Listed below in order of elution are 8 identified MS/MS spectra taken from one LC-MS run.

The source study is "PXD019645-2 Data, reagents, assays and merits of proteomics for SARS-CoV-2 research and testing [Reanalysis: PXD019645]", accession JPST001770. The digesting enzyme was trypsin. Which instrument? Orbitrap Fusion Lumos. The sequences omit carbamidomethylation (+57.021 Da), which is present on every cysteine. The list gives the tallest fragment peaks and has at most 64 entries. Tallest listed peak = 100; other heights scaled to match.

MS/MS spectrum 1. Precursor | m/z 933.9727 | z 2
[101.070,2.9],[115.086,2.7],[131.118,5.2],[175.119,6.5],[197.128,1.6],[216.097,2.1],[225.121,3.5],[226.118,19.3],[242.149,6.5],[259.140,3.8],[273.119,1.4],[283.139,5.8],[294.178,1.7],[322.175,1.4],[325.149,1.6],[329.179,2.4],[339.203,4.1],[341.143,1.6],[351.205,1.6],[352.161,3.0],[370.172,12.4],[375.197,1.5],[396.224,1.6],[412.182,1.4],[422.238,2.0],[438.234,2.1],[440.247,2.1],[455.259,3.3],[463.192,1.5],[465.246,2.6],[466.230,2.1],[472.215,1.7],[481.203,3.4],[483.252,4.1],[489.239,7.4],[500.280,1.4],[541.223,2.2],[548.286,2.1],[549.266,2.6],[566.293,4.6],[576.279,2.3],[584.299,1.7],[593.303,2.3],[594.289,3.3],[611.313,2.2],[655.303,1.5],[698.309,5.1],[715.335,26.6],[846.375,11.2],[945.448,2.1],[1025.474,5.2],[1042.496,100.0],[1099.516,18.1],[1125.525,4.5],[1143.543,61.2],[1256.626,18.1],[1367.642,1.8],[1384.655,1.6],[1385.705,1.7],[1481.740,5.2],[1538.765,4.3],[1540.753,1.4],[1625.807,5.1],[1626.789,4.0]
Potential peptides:
1. IQSGPQITPVMPENAER	99%
Calculated monoisotopic mass: 1865.9305 Da
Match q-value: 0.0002
Precursor neutral mass: 1865.931 Da
Annotated peaks:
[101.070,2.9] (Imm-Q),[115.086,2.7] (n/a),[131.118,5.2] (n/a),[175.119,6.5] (y1),[197.128,1.6] (internal PV),[216.097,2.1] (internal QS),[225.121,3.5] (b2-NH3),[226.118,19.3] (internal PQ),[242.149,6.5] (b2),[259.140,3.8] (n/a),[273.119,1.4] (internal QSG),[283.139,5.8] (internal GPQ),[294.178,1.7] (n/a),[322.175,1.4] (n/a),[325.149,1.6] (n/a),[329.179,2.4] (b3),[339.203,4.1] (internal PQI),[341.143,1.6] (internal PEN),[351.205,1.6] (n/a),[352.161,3.0] (n/a),[370.172,12.4] (internal QSGP),[375.197,1.5] (y3),[396.224,1.6] (internal GPQI),[412.182,1.4] (internal PENA),[422.238,2.0] (n/a),[438.234,2.1] (n/a),[440.247,2.1] (internal PQIT),[455.259,3.3] (a5),[463.192,1.5] (n/a),[465.246,2.6] (b5-H2O),[466.230,2.1] (b5-NH3),[472.215,1.7] (y4-NH3),[481.203,3.4] (n/a),[483.252,4.1] (b5),[489.239,7.4] (y4),[500.280,1.4] (n/a),[541.223,2.2] (internal PENAE),[548.286,2.1] (n/a),[549.266,2.6] (n/a),[566.293,4.6] (n/a),[576.279,2.3] (n/a),[584.299,1.7] (n/a),[593.303,2.3] (b6-H2O),[594.289,3.3] (b6-NH3),[611.313,2.2] (b6),[655.303,1.5] (n/a),[698.309,5.1] (y6-NH3),[715.335,26.6] (y6),[846.375,11.2] (y7),[945.448,2.1] (y8),[1025.474,5.2] (y9-NH3),[1042.496,100.0] (y9),[1099.516,18.1] (n/a),[1125.525,4.5] (y10-H2O),[1143.543,61.2] (y10),[1256.626,18.1] (y11),[1367.642,1.8] (n/a),[1384.655,1.6] (n/a),[1385.705,1.7] (n/a),[1481.740,5.2] (y13),[1538.765,4.3] (y14),[1540.753,1.4] (n/a),[1625.807,5.1] (n/a),[1626.789,4.0] (n/a)

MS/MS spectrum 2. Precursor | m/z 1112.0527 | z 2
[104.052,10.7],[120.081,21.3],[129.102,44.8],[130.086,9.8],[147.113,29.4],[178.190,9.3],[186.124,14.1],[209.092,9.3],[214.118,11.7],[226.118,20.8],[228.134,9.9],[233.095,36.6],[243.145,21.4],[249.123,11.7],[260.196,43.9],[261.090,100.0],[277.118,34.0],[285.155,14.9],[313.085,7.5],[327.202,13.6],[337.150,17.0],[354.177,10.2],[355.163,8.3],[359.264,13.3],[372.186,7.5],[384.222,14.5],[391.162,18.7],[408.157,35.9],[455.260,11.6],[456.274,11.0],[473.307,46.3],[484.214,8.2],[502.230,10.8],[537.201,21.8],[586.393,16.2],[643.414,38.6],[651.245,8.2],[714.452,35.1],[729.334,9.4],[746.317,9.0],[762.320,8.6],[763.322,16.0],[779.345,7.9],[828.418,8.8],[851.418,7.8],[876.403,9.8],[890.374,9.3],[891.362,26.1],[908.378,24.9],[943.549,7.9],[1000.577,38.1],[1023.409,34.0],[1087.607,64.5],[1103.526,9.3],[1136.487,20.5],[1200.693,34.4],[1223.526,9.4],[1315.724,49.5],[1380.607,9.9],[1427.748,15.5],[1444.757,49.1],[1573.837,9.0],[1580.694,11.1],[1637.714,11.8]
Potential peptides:
1. MEFENKEDLSGTQAGLNVIK	99%
Calculated monoisotopic mass: 2222.0889 Da
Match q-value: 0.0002
Precursor neutral mass: 2222.091 Da
Annotated peaks:
[104.052,10.7] (Imm-M),[120.081,21.3] (Imm-F),[129.102,44.8] (y1-H2O),[130.086,9.8] (y1-NH3),[147.113,29.4] (y1),[178.190,9.3] (n/a),[186.124,14.1] (internal NV-CO),[209.092,9.3] (n/a),[214.118,11.7] (internal NV),[226.118,20.8] (n/a),[228.134,9.9] (internal LN),[233.095,36.6] (a2),[243.145,21.4] (internal NK),[249.123,11.7] (internal EF-CO),[260.196,43.9] (y2),[261.090,100.0] (b2),[277.118,34.0] (internal EF),[285.155,14.9] (internal GLN),[313.085,7.5] (n/a),[327.202,13.6] (internal LNV),[337.150,17.0] (n/a),[354.177,10.2] (internal ENK-H2O),[355.163,8.3] (n/a),[359.264,13.3] (y3),[372.186,7.5] (internal ENK),[384.222,14.5] (internal GLNV),[391.162,18.7] (internal FEN),[408.157,35.9] (b3),[455.260,11.6] (n/a),[456.274,11.0] (y4-NH3),[473.307,46.3] (y4),[484.214,8.2] (n/a),[502.230,10.8] (n/a),[537.201,21.8] (b4),[586.393,16.2] (y5),[643.414,38.6] (y6),[651.245,8.2] (b5),[714.452,35.1] (y7),[729.334,9.4] (n/a),[746.317,9.0] (b13-H2O(2+)),[762.320,8.6] (b6-NH3),[763.322,16.0] (n/a),[779.345,7.9] (b6),[828.418,8.8] (n/a),[851.418,7.8] (n/a),[876.403,9.8] (n/a),[890.374,9.3] (b7-H2O),[891.362,26.1] (b7-NH3),[908.378,24.9] (b7),[943.549,7.9] (y9),[1000.577,38.1] (y10),[1023.409,34.0] (b8),[1087.607,64.5] (y11),[1103.526,9.3] (precursor-NH3(2+)),[1136.487,20.5] (b9),[1200.693,34.4] (y12),[1223.526,9.4] (b10),[1315.724,49.5] (y13),[1380.607,9.9] (n/a),[1427.748,15.5] (y14-NH3),[1444.757,49.1] (y14),[1573.837,9.0] (n/a),[1580.694,11.1] (b14),[1637.714,11.8] (b15)

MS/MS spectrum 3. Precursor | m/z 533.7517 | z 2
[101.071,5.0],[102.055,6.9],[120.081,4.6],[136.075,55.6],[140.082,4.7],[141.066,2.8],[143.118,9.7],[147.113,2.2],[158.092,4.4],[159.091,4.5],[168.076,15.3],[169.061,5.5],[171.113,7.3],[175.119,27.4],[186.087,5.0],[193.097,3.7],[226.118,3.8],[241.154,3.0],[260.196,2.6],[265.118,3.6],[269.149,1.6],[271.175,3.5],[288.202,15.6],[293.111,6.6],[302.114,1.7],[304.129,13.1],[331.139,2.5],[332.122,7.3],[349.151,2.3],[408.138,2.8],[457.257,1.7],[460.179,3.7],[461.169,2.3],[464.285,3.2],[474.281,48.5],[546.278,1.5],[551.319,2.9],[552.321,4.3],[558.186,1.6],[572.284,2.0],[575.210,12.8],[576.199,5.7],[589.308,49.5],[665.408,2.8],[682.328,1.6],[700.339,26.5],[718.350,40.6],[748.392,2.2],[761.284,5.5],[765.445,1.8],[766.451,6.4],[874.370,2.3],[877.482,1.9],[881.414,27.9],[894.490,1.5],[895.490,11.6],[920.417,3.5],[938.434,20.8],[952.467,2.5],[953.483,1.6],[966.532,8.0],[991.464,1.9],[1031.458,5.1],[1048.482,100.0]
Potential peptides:
1. QGYEDWLR	99%
Calculated monoisotopic mass: 1065.4880 Da
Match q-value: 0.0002
Precursor neutral mass: 1065.489 Da
Annotated peaks:
[101.071,5.0] (a1),[102.055,6.9] (Imm-E),[120.081,4.6] (n/a),[136.075,55.6] (Imm-Y),[140.082,4.7] (n/a),[141.066,2.8] (n/a),[143.118,9.7] (n/a),[147.113,2.2] (n/a),[158.092,4.4] (a2),[159.091,4.5] (Imm-W),[168.076,15.3] (b2-H2O),[169.061,5.5] (b2-NH3),[171.113,7.3] (n/a),[175.119,27.4] (y1),[186.087,5.0] (b2),[193.097,3.7] (n/a),[226.118,3.8] (n/a),[241.154,3.0] (n/a),[260.196,2.6] (n/a),[265.118,3.6] (internal YE-CO),[269.149,1.6] (n/a),[271.175,3.5] (y2-NH3),[288.202,15.6] (y2),[293.111,6.6] (internal YE),[302.114,1.7] (internal DW),[304.129,13.1] (n/a),[331.139,2.5] (b3-H2O),[332.122,7.3] (b3-NH3),[349.151,2.3] (b3),[408.138,2.8] (internal YED),[457.257,1.7] (y3-NH3),[460.179,3.7] (b4-H2O),[461.169,2.3] (b4-NH3),[464.285,3.2] (n/a),[474.281,48.5] (y3),[546.278,1.5] (n/a),[551.319,2.9] (n/a),[552.321,4.3] (n/a),[558.186,1.6] (n/a),[572.284,2.0] (y4-NH3),[575.210,12.8] (b5-H2O),[576.199,5.7] (b5-NH3),[589.308,49.5] (y4),[665.408,2.8] (n/a),[682.328,1.6] (n/a),[700.339,26.5] (y5-H2O),[718.350,40.6] (y5),[748.392,2.2] (n/a),[761.284,5.5] (b6-H2O),[765.445,1.8] (n/a),[766.451,6.4] (n/a),[874.370,2.3] (b7-H2O),[877.482,1.9] (n/a),[881.414,27.9] (y6),[894.490,1.5] (n/a),[895.490,11.6] (n/a),[920.417,3.5] (y7-H2O),[938.434,20.8] (y7),[952.467,2.5] (n/a),[953.483,1.6] (n/a),[966.532,8.0] (n/a),[991.464,1.9] (n/a),[1031.458,5.1] (n/a),[1048.482,100.0] (n/a)

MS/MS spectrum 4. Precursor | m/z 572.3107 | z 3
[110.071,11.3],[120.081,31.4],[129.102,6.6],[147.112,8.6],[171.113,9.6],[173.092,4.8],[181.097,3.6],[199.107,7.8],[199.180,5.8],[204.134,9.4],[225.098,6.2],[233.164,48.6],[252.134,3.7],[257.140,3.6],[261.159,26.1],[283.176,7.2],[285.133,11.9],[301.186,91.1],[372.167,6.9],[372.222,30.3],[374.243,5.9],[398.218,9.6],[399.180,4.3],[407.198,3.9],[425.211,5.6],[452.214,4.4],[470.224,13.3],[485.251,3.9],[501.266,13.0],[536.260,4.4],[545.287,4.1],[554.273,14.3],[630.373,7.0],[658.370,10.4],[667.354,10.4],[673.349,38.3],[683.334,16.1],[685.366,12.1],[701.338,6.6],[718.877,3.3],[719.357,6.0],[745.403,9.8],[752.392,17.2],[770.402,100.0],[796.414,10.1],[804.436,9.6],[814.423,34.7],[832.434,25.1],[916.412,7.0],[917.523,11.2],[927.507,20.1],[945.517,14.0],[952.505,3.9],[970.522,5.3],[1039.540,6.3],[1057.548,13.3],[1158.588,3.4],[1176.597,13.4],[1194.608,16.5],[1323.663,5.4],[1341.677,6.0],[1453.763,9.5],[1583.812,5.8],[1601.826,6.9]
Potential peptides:
1. LFIFHSSLPTAEAPGK	99%
Calculated monoisotopic mass: 1713.9090 Da
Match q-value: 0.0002
Precursor neutral mass: 1713.910 Da
Annotated peaks:
[110.071,11.3] (Imm-H),[120.081,31.4] (Imm-F),[129.102,6.6] (y1-H2O),[147.112,8.6] (y1),[171.113,9.6] (internal PT-CO),[173.092,4.8] (internal TA),[181.097,3.6] (internal PT-H2O),[199.107,7.8] (internal PT),[199.180,5.8] (n/a),[204.134,9.4] (y2),[225.098,6.2] (internal HS),[233.164,48.6] (a2),[252.134,3.7] (n/a),[257.140,3.6] (internal FH-CO),[261.159,26.1] (b2),[283.176,7.2] (y3-H2O),[285.133,11.9] (internal FH),[301.186,91.1] (y3),[372.167,6.9] (internal FHS),[372.222,30.3] (y4),[374.243,5.9] (b3),[398.218,9.6] (internal IFH),[399.180,4.3] (n/a),[407.198,3.9] (n/a),[425.211,5.6] (internal HSSL),[452.214,4.4] (n/a),[470.224,13.3] (internal PTAEA),[485.251,3.9] (internal IFHS),[501.266,13.0] (y5),[536.260,4.4] (n/a),[545.287,4.1] (internal FIFH),[554.273,14.3] (n/a),[630.373,7.0] (a5),[658.370,10.4] (b5),[667.354,10.4] (n/a),[673.349,38.3] (y7),[683.334,16.1] (n/a),[685.366,12.1] (n/a),[701.338,6.6] (n/a),[718.877,3.3] (y14-H2O(2+)),[719.357,6.0] (n/a),[745.403,9.8] (b6),[752.392,17.2] (y8-H2O),[770.402,100.0] (y8),[796.414,10.1] (n/a),[804.436,9.6] (a7),[814.423,34.7] (b7-H2O),[832.434,25.1] (b7),[916.412,7.0] (n/a),[917.523,11.2] (a8),[927.507,20.1] (b8-H2O),[945.517,14.0] (b8),[952.505,3.9] (y10-H2O),[970.522,5.3] (y10),[1039.540,6.3] (y11-H2O),[1057.548,13.3] (y11),[1158.588,3.4] (n/a),[1176.597,13.4] (y12-H2O),[1194.608,16.5] (y12),[1323.663,5.4] (y13-H2O),[1341.677,6.0] (y13),[1453.763,9.5] (n/a),[1583.812,5.8] (y15-H2O),[1601.826,6.9] (y15)

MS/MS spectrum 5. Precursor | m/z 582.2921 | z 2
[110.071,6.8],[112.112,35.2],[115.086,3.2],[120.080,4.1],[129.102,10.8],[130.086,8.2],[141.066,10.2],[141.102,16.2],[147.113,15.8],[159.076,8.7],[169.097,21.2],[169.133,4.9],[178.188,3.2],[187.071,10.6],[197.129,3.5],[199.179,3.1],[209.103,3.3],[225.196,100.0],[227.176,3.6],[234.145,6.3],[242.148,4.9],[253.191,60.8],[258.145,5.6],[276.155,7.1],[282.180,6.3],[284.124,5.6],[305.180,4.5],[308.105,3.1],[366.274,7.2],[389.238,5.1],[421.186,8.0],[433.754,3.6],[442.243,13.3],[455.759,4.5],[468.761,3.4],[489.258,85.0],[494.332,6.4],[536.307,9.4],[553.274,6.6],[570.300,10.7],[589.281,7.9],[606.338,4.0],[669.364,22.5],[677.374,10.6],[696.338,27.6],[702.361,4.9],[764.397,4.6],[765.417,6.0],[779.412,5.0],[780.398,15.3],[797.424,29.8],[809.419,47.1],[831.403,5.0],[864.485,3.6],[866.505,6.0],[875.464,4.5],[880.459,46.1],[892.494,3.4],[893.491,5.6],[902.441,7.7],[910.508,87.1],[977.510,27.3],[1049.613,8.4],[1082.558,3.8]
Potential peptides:
1. ADPALCFLEK	99%
Calculated monoisotopic mass: 1162.5692 Da
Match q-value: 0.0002
Precursor neutral mass: 1162.570 Da
Annotated peaks:
[110.071,6.8] (n/a),[112.112,35.2] (n/a),[115.086,3.2] (n/a),[120.080,4.1] (Imm-F),[129.102,10.8] (y1-H2O),[130.086,8.2] (y1-NH3),[141.066,10.2] (n/a),[141.102,16.2] (n/a),[147.113,15.8] (y1),[159.076,8.7] (a2),[169.097,21.2] (n/a),[169.133,4.9] (n/a),[178.188,3.2] (n/a),[187.071,10.6] (b2),[197.129,3.5] (n/a),[199.179,3.1] (n/a),[209.103,3.3] (n/a),[225.196,100.0] (n/a),[227.176,3.6] (n/a),[234.145,6.3] (n/a),[242.148,4.9] (n/a),[253.191,60.8] (n/a),[258.145,5.6] (y2-H2O),[276.155,7.1] (y2),[282.180,6.3] (internal PAL),[284.124,5.6] (b3),[305.180,4.5] (n/a),[308.105,3.1] (n/a),[366.274,7.2] (n/a),[389.238,5.1] (y3),[421.186,8.0] (internal LCF),[433.754,3.6] (n/a),[442.243,13.3] (n/a),[455.759,4.5] (n/a),[468.761,3.4] (n/a),[489.258,85.0] (y8(2+)),[494.332,6.4] (n/a),[536.307,9.4] (y4),[553.274,6.6] (n/a),[570.300,10.7] (n/a),[589.281,7.9] (internal PALCF),[606.338,4.0] (n/a),[669.364,22.5] (n/a),[677.374,10.6] (n/a),[696.338,27.6] (y5),[702.361,4.9] (internal PALCFL),[764.397,4.6] (n/a),[765.417,6.0] (n/a),[779.412,5.0] (n/a),[780.398,15.3] (n/a),[797.424,29.8] (n/a),[809.419,47.1] (y6),[831.403,5.0] (n/a),[864.485,3.6] (n/a),[866.505,6.0] (n/a),[875.464,4.5] (n/a),[880.459,46.1] (y7),[892.494,3.4] (n/a),[893.491,5.6] (n/a),[902.441,7.7] (n/a),[910.508,87.1] (n/a),[977.510,27.3] (y8),[1049.613,8.4] (n/a),[1082.558,3.8] (n/a)

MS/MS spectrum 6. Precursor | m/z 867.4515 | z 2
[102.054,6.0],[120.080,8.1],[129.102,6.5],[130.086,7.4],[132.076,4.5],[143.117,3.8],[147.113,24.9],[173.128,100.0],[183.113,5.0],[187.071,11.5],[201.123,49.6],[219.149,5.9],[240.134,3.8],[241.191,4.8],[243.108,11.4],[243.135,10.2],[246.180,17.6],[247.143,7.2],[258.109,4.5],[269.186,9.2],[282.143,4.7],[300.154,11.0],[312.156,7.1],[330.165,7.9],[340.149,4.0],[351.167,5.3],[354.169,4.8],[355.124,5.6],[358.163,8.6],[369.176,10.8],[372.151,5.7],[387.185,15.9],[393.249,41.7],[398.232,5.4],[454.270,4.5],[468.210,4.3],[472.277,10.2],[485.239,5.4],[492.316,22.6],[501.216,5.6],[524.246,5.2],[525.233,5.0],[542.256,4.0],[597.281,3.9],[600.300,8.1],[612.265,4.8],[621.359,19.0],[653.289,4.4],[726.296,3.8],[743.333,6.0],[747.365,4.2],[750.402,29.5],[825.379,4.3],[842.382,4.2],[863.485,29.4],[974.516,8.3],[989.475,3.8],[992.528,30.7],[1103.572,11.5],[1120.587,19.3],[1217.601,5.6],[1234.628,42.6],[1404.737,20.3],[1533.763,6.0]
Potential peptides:
1. SLEGLNQELEEVFVK	99%
Calculated monoisotopic mass: 1732.8883 Da
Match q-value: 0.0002
Precursor neutral mass: 1732.888 Da
Annotated peaks:
[102.054,6.0] (Imm-E),[120.080,8.1] (Imm-F),[129.102,6.5] (y1-H2O),[130.086,7.4] (y1-NH3),[132.076,4.5] (n/a),[143.117,3.8] (n/a),[147.113,24.9] (y1),[173.128,100.0] (a2),[183.113,5.0] (b2-H2O),[187.071,11.5] (internal EG),[201.123,49.6] (b2),[219.149,5.9] (internal VF-CO),[240.134,3.8] (n/a),[241.191,4.8] (n/a),[243.108,11.4] (internal NQ),[243.135,10.2] (internal LE),[246.180,17.6] (y2),[247.143,7.2] (internal VF),[258.109,4.5] (internal QE),[269.186,9.2] (n/a),[282.143,4.7] (internal LEG-H2O),[300.154,11.0] (internal LEG),[312.156,7.1] (b3-H2O),[330.165,7.9] (b3),[340.149,4.0] (n/a),[351.167,5.3] (n/a),[354.169,4.8] (n/a),[355.124,5.6] (n/a),[358.163,8.6] (n/a),[369.176,10.8] (b4-H2O),[372.151,5.7] (internal NQE),[387.185,15.9] (b4),[393.249,41.7] (y3),[398.232,5.4] (n/a),[454.270,4.5] (n/a),[468.210,4.3] (n/a),[472.277,10.2] (n/a),[485.239,5.4] (n/a),[492.316,22.6] (y4),[501.216,5.6] (internal ELEE),[524.246,5.2] (n/a),[525.233,5.0] (n/a),[542.256,4.0] (n/a),[597.281,3.9] (b6-NH3),[600.300,8.1] (n/a),[612.265,4.8] (n/a),[621.359,19.0] (y5),[653.289,4.4] (n/a),[726.296,3.8] (n/a),[743.333,6.0] (n/a),[747.365,4.2] (n/a),[750.402,29.5] (y6),[825.379,4.3] (n/a),[842.382,4.2] (n/a),[863.485,29.4] (y7),[974.516,8.3] (y8-H2O),[989.475,3.8] (n/a),[992.528,30.7] (y8),[1103.572,11.5] (n/a),[1120.587,19.3] (y9),[1217.601,5.6] (y10-NH3),[1234.628,42.6] (y10),[1404.737,20.3] (y12),[1533.763,6.0] (y13)

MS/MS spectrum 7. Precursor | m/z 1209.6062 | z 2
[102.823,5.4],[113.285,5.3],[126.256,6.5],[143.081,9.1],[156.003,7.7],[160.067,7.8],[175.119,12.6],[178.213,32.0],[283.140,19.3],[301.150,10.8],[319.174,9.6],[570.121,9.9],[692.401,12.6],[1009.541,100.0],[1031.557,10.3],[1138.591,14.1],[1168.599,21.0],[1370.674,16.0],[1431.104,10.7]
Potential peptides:
1. AAASVLTTSM[+15.9949]VTMEPGYLFLGSR	90%
Calculated monoisotopic mass: 2417.1971 Da
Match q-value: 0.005
Precursor neutral mass: 2417.198 Da
Annotated peaks:
[102.823,5.4] (n/a),[113.285,5.3] (n/a),[126.256,6.5] (n/a),[143.081,9.1] (b2),[156.003,7.7] (n/a),[160.067,7.8] (n/a),[175.119,12.6] (y1),[178.213,32.0] (n/a),[283.140,19.3] (b4-H2O),[301.150,10.8] (b4),[319.174,9.6] (y3),[570.121,9.9] (n/a),[692.401,12.6] (y6),[1009.541,100.0] (y9),[1031.557,10.3] (n/a),[1138.591,14.1] (y10),[1168.599,21.0] (n/a),[1370.674,16.0] (y12),[1431.104,10.7] (n/a)

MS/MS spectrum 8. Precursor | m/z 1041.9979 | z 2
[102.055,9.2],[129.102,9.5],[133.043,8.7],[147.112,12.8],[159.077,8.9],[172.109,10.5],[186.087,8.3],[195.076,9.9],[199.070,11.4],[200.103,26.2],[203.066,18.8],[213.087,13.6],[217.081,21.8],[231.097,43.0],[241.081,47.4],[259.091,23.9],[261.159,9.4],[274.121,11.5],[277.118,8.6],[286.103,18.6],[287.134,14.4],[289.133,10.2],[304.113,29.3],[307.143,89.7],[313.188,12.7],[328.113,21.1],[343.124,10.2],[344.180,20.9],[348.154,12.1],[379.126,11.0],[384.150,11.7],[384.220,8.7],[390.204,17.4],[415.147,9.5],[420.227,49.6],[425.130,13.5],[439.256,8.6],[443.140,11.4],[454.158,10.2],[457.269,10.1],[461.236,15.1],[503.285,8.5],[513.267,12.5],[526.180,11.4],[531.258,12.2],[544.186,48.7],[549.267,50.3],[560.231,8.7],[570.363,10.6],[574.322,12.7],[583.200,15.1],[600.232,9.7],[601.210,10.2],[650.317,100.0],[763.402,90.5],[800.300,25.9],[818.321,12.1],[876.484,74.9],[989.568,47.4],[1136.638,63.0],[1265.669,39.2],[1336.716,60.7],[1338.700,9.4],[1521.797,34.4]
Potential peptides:
1. EESDTGQAEFLLLTELCK	99%
Calculated monoisotopic mass: 2081.9827 Da
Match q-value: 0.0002
Precursor neutral mass: 2081.981 Da
Annotated peaks:
[102.055,9.2] (a1),[129.102,9.5] (y1-H2O),[133.043,8.7] (Imm-C(cam)),[147.112,12.8] (y1),[159.077,8.9] (internal TG),[172.109,10.5] (internal QA-CO),[186.087,8.3] (internal GQ),[195.076,9.9] (n/a),[199.070,11.4] (internal ES-H2O),[200.103,26.2] (internal QA),[203.066,18.8] (internal SD),[213.087,13.6] (n/a),[217.081,21.8] (internal ES),[231.097,43.0] (a2),[241.081,47.4] (b2-H2O),[259.091,23.9] (b2),[261.159,9.4] (internal FL),[274.121,11.5] (internal LC),[277.118,8.6] (internal EF),[286.103,18.6] (internal SDT-H2O),[287.134,14.4] (internal TGQ),[289.133,10.2] (y2-H2O),[304.113,29.3] (internal SDT),[307.143,89.7] (y2),[313.188,12.7] (n/a),[328.113,21.1] (b3-H2O),[343.124,10.2] (n/a),[344.180,20.9] (internal LTE),[348.154,12.1] (internal AEF),[379.126,11.0] (n/a),[384.150,11.7] (n/a),[384.220,8.7] (n/a),[390.204,17.4] (internal EFL),[415.147,9.5] (n/a),[420.227,49.6] (y3),[425.130,13.5] (n/a),[439.256,8.6] (n/a),[443.140,11.4] (b4-H2O),[454.158,10.2] (n/a),[457.269,10.1] (n/a),[461.236,15.1] (internal AEFL),[503.285,8.5] (internal EFLL),[513.267,12.5] (n/a),[526.180,11.4] (n/a),[531.258,12.2] (y4-H2O),[544.186,48.7] (b5-H2O),[549.267,50.3] (y4),[560.231,8.7] (n/a),[570.363,10.6] (n/a),[574.322,12.7] (n/a),[583.200,15.1] (n/a),[600.232,9.7] (n/a),[601.210,10.2] (b6-H2O),[650.317,100.0] (y5),[763.402,90.5] (y6),[800.300,25.9] (b8-H2O),[818.321,12.1] (b8),[876.484,74.9] (y7),[989.568,47.4] (y8),[1136.638,63.0] (y9),[1265.669,39.2] (y10),[1336.716,60.7] (y11),[1338.700,9.4] (n/a),[1521.797,34.4] (y13)